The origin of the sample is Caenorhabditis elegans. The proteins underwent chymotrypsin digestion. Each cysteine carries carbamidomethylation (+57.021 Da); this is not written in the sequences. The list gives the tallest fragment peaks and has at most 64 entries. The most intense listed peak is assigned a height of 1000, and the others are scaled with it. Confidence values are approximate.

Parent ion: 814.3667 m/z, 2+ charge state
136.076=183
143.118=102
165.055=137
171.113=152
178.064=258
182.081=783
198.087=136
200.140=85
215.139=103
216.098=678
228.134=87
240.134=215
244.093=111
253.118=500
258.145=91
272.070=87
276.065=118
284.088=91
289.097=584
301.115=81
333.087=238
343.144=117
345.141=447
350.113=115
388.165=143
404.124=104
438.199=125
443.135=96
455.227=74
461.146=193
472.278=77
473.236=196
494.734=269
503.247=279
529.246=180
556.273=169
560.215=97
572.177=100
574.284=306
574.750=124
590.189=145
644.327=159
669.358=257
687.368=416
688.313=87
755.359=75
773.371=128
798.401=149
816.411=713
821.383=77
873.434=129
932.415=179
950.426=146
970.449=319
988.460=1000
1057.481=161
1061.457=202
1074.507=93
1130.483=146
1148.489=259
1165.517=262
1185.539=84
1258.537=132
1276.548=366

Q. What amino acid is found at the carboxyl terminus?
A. Tyrosine, i.e. Y.

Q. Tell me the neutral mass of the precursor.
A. Neutral mass: 1626.719 Da; formula: (m/z − 1.00728) × 2.

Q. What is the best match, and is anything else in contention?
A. TNEKTLEGDCQVAY
Assignment confidence: 99%

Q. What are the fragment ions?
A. 182.081 (y1); 253.118 (y2); 216.098 (b2); 345.141 (b3); 473.236 (b4); 574.284 (b5); 687.368 (b6); 816.411 (b7); 873.434 (b8); 988.460 (b9); 494.734 (b9(2+)); 1148.489 (b10); 574.750 (b10(2+)); 1276.548 (b11); 688.313 (b12(2+)); 198.087 (b2-H2O); 455.227 (b4-H2O); 556.273 (b5-H2O); 669.358 (b6-H2O); 798.401 (b7-H2O); 970.449 (b9-H2O); 1130.483 (b10-H2O); 1258.537 (b11-H2O); 143.118 (internal VA-CO); 171.113 (internal VA); 200.140 (internal QV-CO); 215.139 (internal TL); 228.134 (internal QV); 240.134 (internal EK-H2O); 244.093 (internal NE); 258.145 (internal EK); 276.065 (internal DC); 289.097 (internal CQ); 333.087 (internal GDC); 388.165 (internal CQV); 404.124 (internal DCQ); 461.146 (internal GDCQ); 472.278 (internal EKTL); 136.076 (immonium Y)

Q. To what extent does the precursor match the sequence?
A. Error -0.4 ppm vs. calculated m/z 814.3671.

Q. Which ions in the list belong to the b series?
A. b2, b3, b4, b5, b6, b7, b8, b9, b10, b11 and b12.